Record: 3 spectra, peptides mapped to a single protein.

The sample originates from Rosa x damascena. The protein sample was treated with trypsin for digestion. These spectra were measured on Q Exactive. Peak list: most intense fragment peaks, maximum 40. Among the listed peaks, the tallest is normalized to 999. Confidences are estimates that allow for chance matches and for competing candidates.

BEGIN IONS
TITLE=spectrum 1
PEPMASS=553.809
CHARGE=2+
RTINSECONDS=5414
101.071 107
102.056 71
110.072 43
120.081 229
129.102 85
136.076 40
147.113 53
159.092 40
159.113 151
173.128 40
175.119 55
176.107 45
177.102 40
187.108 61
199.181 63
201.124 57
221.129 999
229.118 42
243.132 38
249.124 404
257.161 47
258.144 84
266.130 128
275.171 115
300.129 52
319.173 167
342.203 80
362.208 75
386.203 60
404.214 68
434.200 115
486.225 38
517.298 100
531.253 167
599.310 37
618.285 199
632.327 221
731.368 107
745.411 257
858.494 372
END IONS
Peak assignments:
m/z 221.129: a2
m/z 249.124: b2
m/z 858.494: y7
m/z 745.411: y6
m/z 120.081: imm(F)
m/z 632.327: y5
m/z 275.171: y2
m/z 101.071: imm(Q)
m/z 517.298: y4
m/z 129.102: y1-H2O
m/z 258.144: y2-NH3
m/z 342.203: internal LID
m/z 362.208: b3
m/z 102.056: imm(E)
m/z 404.214: y3
m/z 386.203: y3-H2O
m/z 201.124: internal ID-CO
m/z 147.113: y1
m/z 257.161: y2-H2O
m/z 229.118: internal ID
m/z 243.132: internal LE
Sequences that fit:
1. TFLIDLEQK - firm

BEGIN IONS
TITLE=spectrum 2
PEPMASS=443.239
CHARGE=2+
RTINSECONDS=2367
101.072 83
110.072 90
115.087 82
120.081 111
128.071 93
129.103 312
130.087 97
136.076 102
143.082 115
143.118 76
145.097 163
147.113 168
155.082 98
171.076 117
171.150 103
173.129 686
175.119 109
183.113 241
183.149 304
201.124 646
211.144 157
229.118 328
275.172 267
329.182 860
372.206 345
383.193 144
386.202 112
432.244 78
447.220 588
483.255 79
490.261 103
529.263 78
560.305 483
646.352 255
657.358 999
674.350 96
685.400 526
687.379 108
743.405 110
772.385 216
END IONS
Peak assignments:
m/z 657.358: y7
m/z 329.182: y7(2+)
m/z 201.124: a2
m/z 447.220: y5
m/z 560.305: y6
m/z 229.118: b2
m/z 129.103: y1-H2O
m/z 183.149: internal PL-CO
m/z 275.172: y3
m/z 772.385: y8
m/z 147.113: y1
m/z 211.144: internal PL
m/z 383.193: internal DPLG
m/z 130.087: y1-NH3
Sequences that fit:
1. IDPLGDGAK - firm

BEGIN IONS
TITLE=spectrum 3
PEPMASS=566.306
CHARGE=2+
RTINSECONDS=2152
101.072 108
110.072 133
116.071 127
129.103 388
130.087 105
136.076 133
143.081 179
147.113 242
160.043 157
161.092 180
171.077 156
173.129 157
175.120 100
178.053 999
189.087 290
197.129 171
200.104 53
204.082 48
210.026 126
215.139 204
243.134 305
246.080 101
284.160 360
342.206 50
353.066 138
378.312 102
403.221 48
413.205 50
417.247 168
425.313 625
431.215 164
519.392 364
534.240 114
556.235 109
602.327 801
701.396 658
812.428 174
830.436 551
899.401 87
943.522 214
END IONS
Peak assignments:
m/z 602.327: y6
m/z 701.396: y7
m/z 830.436: y8
m/z 129.103: y1-H2O
m/z 284.160: b3-H2O
m/z 243.134: internal IE
m/z 189.087: b2
m/z 147.113: y1
m/z 943.522: y9
m/z 215.139: internal TI
m/z 161.092: a2
m/z 812.428: y8-H2O
m/z 197.129: internal TI-H2O
m/z 417.247: y4
m/z 431.215: b4
m/z 171.077: b2-H2O
m/z 101.072: imm(Q)
m/z 130.087: y1-NH3
m/z 413.205: b4-H2O
m/z 403.221: a4
Sequences that fit:
1. STIEVGQGNVK - firm

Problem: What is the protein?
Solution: Putative alpha-mannosidase (RchiOBHm_Chr2g0176471, A0A2P6S6P1, Rosa chinensis).

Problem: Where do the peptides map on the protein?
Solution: STIEVGQGNVK (164-174), IDPLGDGAK (417-425), TFLIDLEQK (575-583).

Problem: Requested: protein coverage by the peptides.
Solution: Together they cover 29 out of 597 residues (5%).